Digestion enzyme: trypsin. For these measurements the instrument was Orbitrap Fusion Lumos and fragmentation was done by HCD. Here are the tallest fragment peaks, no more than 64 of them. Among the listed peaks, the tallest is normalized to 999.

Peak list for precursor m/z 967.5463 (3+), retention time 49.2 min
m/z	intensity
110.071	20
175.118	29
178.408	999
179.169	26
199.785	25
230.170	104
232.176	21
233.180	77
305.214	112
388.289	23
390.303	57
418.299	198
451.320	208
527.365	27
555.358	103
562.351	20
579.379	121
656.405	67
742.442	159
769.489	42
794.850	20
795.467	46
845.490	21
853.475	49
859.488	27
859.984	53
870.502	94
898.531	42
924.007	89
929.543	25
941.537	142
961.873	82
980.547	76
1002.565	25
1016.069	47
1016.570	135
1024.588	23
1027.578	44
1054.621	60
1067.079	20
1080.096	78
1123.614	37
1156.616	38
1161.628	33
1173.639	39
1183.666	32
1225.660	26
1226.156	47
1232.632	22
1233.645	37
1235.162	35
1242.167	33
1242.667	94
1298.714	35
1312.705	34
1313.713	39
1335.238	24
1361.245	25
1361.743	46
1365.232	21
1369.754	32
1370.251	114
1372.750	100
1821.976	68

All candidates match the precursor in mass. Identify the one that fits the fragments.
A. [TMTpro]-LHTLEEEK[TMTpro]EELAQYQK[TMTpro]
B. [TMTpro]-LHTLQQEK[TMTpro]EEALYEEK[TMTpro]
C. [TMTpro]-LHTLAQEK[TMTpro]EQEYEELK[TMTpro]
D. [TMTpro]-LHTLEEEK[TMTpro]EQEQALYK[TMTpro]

Answer: A
Number of matched b and y ions: 24 for A, 8 for B, 9 for C and 14 for D.

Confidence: confident
Matched peaks: [(110.071, "Imm-H"), (305.214, "cleaved tag"), (390.303, "a1"), (418.299, "b1"), (451.320, "y1"), (527.365, "a2"), (555.358, "b2"), (562.351, "y2-NH3"), (579.379, "y2"), (656.405, "b3"), (742.442, "y3"), (769.489, "b4"), (853.475, "y4-NH3"), (859.488, "b9²⁺"), (859.984, "b9²⁺ 13C"), (870.502, "y4"), (898.531, "b5"), (924.007, "b10²⁺"), (941.537, "y5"), (961.873, "parent-NH3³⁺"), (980.547, "b11²⁺"), (1016.069, "b12²⁺"), (1027.578, "b6"), (1054.621, "y6"), (1080.096, "b13²⁺"), (1156.616, "b7"), (1161.628, "b14²⁺"), (1173.639, "y14²⁺"), (1183.666, "y7"), (1225.660, "b15²⁺"), (1226.156, "b15²⁺ 13C"), (1233.645, "y15-NH3²⁺"), (1242.167, "y15²⁺"), (1242.667, "y15²⁺ 13C"), (1312.705, "y8"), (1313.713, "y8 13C")]